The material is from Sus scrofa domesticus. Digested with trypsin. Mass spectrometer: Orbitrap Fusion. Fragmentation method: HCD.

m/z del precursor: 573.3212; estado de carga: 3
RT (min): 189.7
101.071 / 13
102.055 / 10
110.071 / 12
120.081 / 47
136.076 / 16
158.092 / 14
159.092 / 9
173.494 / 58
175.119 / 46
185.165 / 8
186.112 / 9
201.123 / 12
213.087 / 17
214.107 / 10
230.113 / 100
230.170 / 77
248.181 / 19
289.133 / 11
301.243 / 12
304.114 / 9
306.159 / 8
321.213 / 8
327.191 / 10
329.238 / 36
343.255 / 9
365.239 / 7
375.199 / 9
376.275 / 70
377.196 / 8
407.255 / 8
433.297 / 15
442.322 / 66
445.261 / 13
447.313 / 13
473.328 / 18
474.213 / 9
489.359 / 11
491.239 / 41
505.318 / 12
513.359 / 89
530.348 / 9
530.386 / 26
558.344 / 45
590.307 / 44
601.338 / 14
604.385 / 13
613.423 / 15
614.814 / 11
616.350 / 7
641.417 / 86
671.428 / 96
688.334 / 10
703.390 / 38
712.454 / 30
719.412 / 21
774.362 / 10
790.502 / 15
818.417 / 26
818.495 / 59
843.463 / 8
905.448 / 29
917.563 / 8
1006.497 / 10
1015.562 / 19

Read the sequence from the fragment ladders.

With m/z 573.3212 and charge 3+, the precursor has a neutral mass of 1716.942 Da.

y fragments, read from the C-terminus, starting with one water and one proton (19.018):
y1 175.119: +156.101 = R
y2 306.159: +131.040 = M
y3 377.196: +71.037 = A
y4 491.239: +114.043 = N
y5 590.307: +99.068 = V
y6 703.390: +113.083 = L/I
y7 818.417: +115.027 = D
y8 905.448: +87.031 = S
y9 1006.497: +101.049 = T
Gap between the last y ion and the whole peptide (MH+): 711.45 = a stretch of undetermined residues

b fragments, read from the N-terminus, starting with one proton (1.007):
b1 329.238: +328.231 = V with the terminal +229.16
b2 442.322: +113.084 = L/I
b3 513.359: +71.037 = A
b4 641.417: +128.058 = Q
b5 712.454: +71.037 = A
b 1015.562: +303.108 = a stretch of undetermined residues

The peptide assignment is [+229.1629]-VLAQATSDLVNAMR, for which the calculated mass is 1716.940 Da. The mass differences alone cannot distinguish L from I.

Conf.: 0.99
Labelled peaks: 101.071 = Q immonium | 158.092 = y1-NH3 | 175.119 = y1 | 230.170 = cleaved tag | 289.133 = y2-NH3 | 301.243 = a1 | 304.114 = internal TSD | 306.159 = y2 | 329.238 = b1 | 377.196 = y3 | 442.322 = b2 | 474.213 = y4-NH3 | 491.239 = y4 | 513.359 = b3 | 590.307 = y5 | 613.423 = a4 | 641.417 = b4 | 703.390 = y6 | 712.454 = b5 | 818.417 = y7 | 905.448 = y8 | 1006.497 = y9 | 1015.562 = b8